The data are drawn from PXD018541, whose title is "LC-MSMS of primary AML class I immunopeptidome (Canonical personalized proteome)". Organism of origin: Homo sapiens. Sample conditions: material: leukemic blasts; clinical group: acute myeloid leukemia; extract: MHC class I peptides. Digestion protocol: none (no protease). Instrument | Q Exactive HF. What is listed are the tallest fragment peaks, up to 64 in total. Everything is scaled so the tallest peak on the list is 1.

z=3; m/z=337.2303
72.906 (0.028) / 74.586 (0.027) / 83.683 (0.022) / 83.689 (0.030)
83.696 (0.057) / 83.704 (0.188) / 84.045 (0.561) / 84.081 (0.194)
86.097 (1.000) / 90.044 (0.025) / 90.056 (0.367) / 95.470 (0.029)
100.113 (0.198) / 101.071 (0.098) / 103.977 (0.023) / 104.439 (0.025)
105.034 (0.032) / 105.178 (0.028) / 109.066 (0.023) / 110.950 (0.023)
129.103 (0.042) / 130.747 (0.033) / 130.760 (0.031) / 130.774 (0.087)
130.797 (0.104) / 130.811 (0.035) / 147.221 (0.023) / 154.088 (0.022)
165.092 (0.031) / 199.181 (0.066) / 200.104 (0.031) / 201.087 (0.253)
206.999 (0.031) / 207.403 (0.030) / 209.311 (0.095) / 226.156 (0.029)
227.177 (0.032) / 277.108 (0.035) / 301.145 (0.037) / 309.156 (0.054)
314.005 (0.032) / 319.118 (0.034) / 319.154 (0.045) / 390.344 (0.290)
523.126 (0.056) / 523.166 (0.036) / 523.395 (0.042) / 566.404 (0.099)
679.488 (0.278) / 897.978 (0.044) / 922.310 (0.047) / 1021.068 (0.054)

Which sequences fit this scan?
{"KPKVIIIQA": "near certain"}

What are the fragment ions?
84.045 immonium Q-17; 84.081 immonium K-17; 86.097 immonium L/I; 90.056 y1; 101.071 immonium Q; 200.104 y2-18; 201.087 y2-17; 226.156 b2; 566.404 b5; 679.488 b6

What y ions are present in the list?
y1.

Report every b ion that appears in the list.
b2, b5 and b6.

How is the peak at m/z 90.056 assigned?
m/z 90.056 is due to y1, that is, the last residue (A), charge 1+.

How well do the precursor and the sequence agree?
Referenced to the computed m/z of 337.2305, the error is -0.5 ppm.